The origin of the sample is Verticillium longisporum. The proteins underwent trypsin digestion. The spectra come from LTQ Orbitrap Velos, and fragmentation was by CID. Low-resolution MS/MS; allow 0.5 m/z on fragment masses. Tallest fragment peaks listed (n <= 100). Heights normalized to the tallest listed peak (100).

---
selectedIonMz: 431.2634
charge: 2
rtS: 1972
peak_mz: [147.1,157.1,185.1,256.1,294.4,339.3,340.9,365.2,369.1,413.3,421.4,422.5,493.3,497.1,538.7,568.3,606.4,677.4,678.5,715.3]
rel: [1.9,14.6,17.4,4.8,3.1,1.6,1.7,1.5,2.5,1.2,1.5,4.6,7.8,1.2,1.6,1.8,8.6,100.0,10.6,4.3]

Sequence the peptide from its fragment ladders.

Charge 2+ and m/z 431.2634 put the neutral mass of the precursor at 860.512 Da.

Reading the y ions from the C-terminus, with water plus a proton (19.018) as the start:
y1 147.1: +128.1 = K/Q
y2 294.4: +147.3 = F
y3 365.2: +70.8 = A
y4 493.3: +128.1 = K/Q
y5 606.4: +113.1 = L/I
y6 677.4: +71.0 = A
Interval from the last y ion to the full peptide (MH+): 184.1 = a gap that fits A + L/I, or P + S (order open)

For the b series, read from the N-terminus and start from a proton (1.007):
b2 185.1: +184.1 = a gap that fits A + L/I, or P + S (order open)
b3 256.1: +71.0 = A
b4 369.1: +113.0 = L/I
b6 568.3: +199.2 = a gap that fits A + K/Q (order open)
b7 715.3: +147.0 = F
From: last b ion; to: whole peptide (MH+ - H2O); difference: 128.2 = K/Q

Together the steps give {184.1}AL(K/Q)AF(K/Q), with each open stretch written as its mass. L stands for leucine or isoleucine, which have the same mass.

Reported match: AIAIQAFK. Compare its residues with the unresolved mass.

AI weighs 184.121, for the gap of 184.1.
The whole peptide comes to 860.512 Da, against 860.512 measured.

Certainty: very high, 99%
Peak assignments: y6 at 677.4; b2 at 185.1; a2 at 157.1; y6 M+1 at 678.5; y5 at 606.4; y4 at 493.3; b3 at 256.1; b7 at 715.3; y2 at 294.4; b4 at 369.1; y1 at 147.1; b6 at 568.3; y3 at 365.2